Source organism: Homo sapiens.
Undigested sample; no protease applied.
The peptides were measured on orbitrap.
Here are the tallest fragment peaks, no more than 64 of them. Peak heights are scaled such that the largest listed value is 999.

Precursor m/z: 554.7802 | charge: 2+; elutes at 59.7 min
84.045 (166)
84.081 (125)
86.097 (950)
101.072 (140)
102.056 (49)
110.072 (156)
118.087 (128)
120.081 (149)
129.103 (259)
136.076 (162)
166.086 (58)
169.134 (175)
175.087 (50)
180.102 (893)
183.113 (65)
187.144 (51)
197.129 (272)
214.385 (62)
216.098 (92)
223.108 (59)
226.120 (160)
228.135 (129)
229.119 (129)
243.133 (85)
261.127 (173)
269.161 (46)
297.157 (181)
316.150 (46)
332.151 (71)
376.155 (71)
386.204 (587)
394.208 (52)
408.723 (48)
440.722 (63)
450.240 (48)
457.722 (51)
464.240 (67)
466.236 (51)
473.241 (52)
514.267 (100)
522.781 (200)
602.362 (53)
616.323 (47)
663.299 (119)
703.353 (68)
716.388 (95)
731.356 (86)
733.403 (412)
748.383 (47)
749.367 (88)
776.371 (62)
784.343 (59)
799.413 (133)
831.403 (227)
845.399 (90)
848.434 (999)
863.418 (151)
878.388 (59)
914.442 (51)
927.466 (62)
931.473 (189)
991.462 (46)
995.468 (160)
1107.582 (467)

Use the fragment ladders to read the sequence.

A precursor at m/z 554.7802 with charge 2+ means a neutral mass of 1107.546 Da.

y series, C-terminal end first, starting from the mass of water plus a proton (19.018):
y1 118.087: +99.069 = V
y 602.362: +484.275 = a stretch of undetermined residues
y 733.403: +131.041 = M
y 848.434: +115.031 = D
y 995.468: +147.034 = M(+15.99)
Delta mass, final y ion to intact peptide (MH+): 113.09 = L/I

b ions in order from the N-terminus, measured from a proton (1.007):
b2 261.127: +260.120 = a gap that fits L/I + M(+15.99), or P + Y (order open)
b3 376.155: +115.028 = D
b5 663.299: +287.144 = a gap that fits M + R, or T + W (order open)
b6 776.371: +113.072 = L/I
b7 863.418: +87.047 = S
b8 991.462: +128.044 = Q
Taking water and the last b ion from MH+ leaves 99.08 = V

Across the two ladders, b 663.299 to the complement of y 602.362: 156.10 = R

The peptide that matches is LM(+15.99)DMRLSQV, with a calculated mass of 1107.542 Da. Telling L from I takes more than these masses.

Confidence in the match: confident
Annotated peaks: 848.43 (y7), 86.10 (Imm-L/I), 733.40 (y6), 197.13 (b2-CH4SO), 831.40 (y7-NH3), 522.78 (parent-CH4SO++), 931.47 (y8-CH4SO), 261.13 (b2), 84.05 (Imm-Q-NH3), 995.47 (y8), 863.42 (b7), 101.07 (Imm-Q), 799.41 (b7-CH4SO), 228.14 (y2-H2O), 229.12 (y2-NH3), 118.09 (y1), 663.30 (b5), 716.39 (y6-NH3), 845.40 (b7-H2O), 376.16 (b3), 332.15 (b5++), 776.37 (b6), 602.36 (y5), 748.38 (a6), 316.15 (y3-NH3), 991.46 (b8)